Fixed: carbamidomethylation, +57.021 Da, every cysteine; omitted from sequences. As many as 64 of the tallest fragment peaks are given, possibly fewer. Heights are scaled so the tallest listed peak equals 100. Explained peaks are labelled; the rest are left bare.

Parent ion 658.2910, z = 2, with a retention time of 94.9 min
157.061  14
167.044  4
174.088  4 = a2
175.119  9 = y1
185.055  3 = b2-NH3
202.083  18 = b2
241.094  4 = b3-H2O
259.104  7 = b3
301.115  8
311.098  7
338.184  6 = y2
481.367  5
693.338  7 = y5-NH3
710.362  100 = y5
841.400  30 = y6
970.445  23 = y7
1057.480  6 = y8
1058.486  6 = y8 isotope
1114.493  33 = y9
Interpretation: SNGSEMPQFYR (confident)
Modifications: none
Error: +0.9 ppm
Explained intensity: 87%
Bonds covered: 7 of 10
Source protein: Phosphate transporter (PA4292, Q9HWA8)
Protein positions: 286-296
Taxon: Pseudomonas aeruginosa
Observed mass: 1314.567 Da
Residues the ladder does not order: S1-N2, P7-F9

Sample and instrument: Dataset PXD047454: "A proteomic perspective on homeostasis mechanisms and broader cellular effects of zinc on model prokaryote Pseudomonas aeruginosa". Sample from Pseudomonas aeruginosa PAO1. The sample: material: cells; medium: M9 minimal medium; time: 16 h (mid-log phase). Proteins were digested with trypsin. What were the spectra measured on? Q Exactive.